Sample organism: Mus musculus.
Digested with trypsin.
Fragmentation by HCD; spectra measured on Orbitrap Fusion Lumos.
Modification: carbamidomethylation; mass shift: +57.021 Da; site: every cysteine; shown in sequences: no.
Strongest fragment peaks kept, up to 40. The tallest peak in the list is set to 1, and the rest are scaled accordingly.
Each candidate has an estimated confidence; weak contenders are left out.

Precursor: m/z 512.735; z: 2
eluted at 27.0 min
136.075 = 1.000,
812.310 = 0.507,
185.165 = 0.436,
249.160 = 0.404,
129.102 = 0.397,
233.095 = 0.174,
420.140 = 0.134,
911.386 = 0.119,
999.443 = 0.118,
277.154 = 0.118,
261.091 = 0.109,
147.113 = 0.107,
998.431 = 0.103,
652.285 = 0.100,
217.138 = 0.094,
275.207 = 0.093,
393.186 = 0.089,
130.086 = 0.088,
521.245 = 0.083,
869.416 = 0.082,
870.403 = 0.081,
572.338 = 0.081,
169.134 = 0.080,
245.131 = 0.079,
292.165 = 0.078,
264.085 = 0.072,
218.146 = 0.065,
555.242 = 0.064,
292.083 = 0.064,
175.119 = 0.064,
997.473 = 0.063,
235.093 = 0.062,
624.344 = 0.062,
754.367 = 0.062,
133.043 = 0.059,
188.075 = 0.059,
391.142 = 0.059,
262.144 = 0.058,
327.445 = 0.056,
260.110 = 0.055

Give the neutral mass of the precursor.
It is 1023.455 Da, since (m/z − 1.00728) × 2 gives that value.

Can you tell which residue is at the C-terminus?
Lysine, symbol K.

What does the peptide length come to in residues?
Number of residues: 8.

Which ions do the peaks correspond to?
y1 +K = 147.113; y2 +D = 262.144; y3 +M = 393.186; y4 +Q = 521.245; y5 +M = 652.285; y6 +C = 812.310; y7 +V = 911.386; y1-H2O = 129.102; y1-NH3 = 130.086; a2 = 185.165; CMQ internal = 420.140; immonium C(cam) = 133.043

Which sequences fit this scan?
LVCMQMDK, secure, 99%

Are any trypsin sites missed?
Missed cleavages: none.

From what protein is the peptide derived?
Microsomal triglyceride transfer protein large subunit (Mttp, O08601), residues 824 to 831.